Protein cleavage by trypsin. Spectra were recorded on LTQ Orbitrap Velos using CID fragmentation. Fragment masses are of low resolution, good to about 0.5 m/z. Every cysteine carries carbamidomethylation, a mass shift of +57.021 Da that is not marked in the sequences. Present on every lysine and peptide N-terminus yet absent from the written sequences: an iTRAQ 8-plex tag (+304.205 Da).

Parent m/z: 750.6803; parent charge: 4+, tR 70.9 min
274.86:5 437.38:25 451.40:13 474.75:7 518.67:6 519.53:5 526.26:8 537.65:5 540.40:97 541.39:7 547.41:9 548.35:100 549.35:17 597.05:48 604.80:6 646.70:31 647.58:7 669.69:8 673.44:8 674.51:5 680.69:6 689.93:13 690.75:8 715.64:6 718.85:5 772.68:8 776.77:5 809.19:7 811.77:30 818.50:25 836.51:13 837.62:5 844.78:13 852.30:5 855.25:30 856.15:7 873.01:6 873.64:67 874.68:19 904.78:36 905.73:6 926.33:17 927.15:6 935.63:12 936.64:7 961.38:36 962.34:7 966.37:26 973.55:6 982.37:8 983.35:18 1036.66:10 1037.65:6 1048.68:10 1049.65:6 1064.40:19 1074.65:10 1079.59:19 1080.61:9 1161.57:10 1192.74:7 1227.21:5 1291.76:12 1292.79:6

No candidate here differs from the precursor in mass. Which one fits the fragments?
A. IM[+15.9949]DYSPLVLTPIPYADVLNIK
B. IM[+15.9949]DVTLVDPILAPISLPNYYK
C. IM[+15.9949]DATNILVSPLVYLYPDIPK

Candidate C. Matched b and y ions per candidate: 4 for A, 3 for B and 19 for C.

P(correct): 99%
Explained peaks:
y2^2: 274.86
y5^2: 437.38
y1: 451.40
b7^2: 540.40
b2-H2O: 547.41
y2: 548.35
y2 isotope: 549.35
b8^2: 597.05
b9^2: 646.70
b10^2: 689.93
y11^2: 811.77
b13^2: 844.78
b5: 852.30
y12^2: 855.25
y5: 873.64
y5 isotope: 874.68
y13^2: 904.78
b14^2: 926.33
y14^2: 961.38
b6: 966.37
b15-H2O^2: 973.55
y6: 1036.66
y6 isotope: 1037.65
b16^2: 1064.40
y16^2: 1074.65
b7: 1079.59
b7 isotope: 1080.61
b8: 1192.74
b9 or y20^2: 1291.76